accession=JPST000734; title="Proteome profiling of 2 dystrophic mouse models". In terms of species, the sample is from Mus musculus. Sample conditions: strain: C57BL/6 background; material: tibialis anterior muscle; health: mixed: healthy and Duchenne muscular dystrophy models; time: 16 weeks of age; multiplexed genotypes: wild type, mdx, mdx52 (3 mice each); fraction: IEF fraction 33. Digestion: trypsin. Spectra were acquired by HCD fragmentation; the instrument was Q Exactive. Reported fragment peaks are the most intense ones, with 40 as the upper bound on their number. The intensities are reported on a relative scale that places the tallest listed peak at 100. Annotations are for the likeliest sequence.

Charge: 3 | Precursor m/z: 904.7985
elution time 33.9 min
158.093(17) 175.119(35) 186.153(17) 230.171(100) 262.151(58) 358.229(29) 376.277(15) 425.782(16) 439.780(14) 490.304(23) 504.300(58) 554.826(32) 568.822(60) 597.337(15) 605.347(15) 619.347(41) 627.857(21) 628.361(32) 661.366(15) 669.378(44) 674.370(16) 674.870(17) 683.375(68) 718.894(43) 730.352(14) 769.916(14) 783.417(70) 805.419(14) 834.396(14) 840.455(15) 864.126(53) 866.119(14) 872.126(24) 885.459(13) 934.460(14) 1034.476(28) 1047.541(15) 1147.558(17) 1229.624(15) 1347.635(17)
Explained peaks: [(175.119, "y1 +R"), (262.151, "y2 +S"), (834.396, "y6"), (1034.476, "y8 +EA"), (1147.558, "y9 +L"), (1347.635, "y11 +AE"), (358.229, "b1 +[TMT6plex]-Q"), (439.780, "b3 2+ +K[TMT6plex]Y"), (504.300, "b4 2+ +E"), (568.822, "b5 2+ +E"), (619.347, "b6 2+ +T"), (683.375, "b7 2+ +Q"), (718.894, "b8 2+ +A"), (783.417, "b9 2+ +E"), (1047.541, "b14 2+"), (158.093, "y1-NH3"), (674.370, "b7-H2O 2+"), (230.171, "tag ion"), (674.870, "b7-H2O 2+ M+1")]
ID: [TMT6plex]-QK[TMT6plex]YEETQAELEASQK[Succinyl]ESR 90%
Elemental formula: C109[13C]8H188N28[15N]2O43; Theoretical neutral mass: 2711.3656 Da; Error: +3.0 ppm; Share of listed intensity explained: 62%; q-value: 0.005; From protein: Myosin-4 (Myh4, Q5SX39); Protein positions: 1462-1479; Species: Mus musculus; Order not fixed by the main ion series: K2-Y3, E11-A12, S13-Q14, K15-E16